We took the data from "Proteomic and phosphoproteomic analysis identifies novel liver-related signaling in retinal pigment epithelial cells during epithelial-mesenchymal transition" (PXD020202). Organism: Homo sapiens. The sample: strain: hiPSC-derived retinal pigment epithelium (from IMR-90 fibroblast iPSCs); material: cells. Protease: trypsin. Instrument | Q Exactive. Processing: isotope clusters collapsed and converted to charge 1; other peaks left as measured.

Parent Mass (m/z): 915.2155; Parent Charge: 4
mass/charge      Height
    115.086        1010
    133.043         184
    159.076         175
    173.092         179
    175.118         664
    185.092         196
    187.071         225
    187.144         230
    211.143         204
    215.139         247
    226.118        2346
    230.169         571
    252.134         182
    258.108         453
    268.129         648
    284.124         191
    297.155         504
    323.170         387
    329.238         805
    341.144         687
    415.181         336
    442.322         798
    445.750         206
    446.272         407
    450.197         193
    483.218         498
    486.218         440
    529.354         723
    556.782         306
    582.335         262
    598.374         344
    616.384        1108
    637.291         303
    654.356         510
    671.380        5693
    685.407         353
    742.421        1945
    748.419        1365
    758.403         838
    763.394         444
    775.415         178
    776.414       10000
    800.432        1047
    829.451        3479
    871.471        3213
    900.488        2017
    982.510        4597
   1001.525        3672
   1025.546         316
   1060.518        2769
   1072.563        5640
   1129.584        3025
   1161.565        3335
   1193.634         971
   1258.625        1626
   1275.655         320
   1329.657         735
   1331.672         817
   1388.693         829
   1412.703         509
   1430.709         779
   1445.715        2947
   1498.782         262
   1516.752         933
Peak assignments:
133.043	imm. C(cam)
159.076	internal AS
173.092	internal AT
175.118	y1
185.092	internal PS
187.071	internal GE
187.144	internal TL-CO
215.139	internal TL
226.118	internal PQ
230.169	whole tag
258.108	internal AGE
297.155	internal PQA
329.238	b1
415.181	internal PSTE
442.322	b2
446.272	y4
483.218	internal PQAGE
486.218	internal PSTEA
529.354	b3
598.374	b4-H2O
616.384	b4
654.356	y6-NH3
671.380	y6
742.421	y7
748.419	a5
758.403	b5-H2O
776.414	b5
829.451	y8
900.488	y9
1001.525	b7
1060.518	y10
1072.563	b8
1129.584	b9
1161.565	y11
1258.625	b10
1329.657	b11
1331.672	y13
1388.693	y14
1412.703	b12-H2O
1430.709	b12
1445.715	y15
1516.752	y16
Candidate: [+229.1629]-VLSSC[+57.0215]PQAGEATLLAPSTEAGGGLTC[+57.0215]ASAPQGTLR (confidence 0.99)
Elemental formula: C150[13C]4H258N43[15N]O54S2
Precursor mass error: -0.3 ppm
Intensity explained: 80%
Taxon: Homo sapiens
Precursor neutral mass: 3656.833 Da
Order not shown by the fragments: P6-Q7, L13-E19, G23-L24, P30-Q31, G32-L34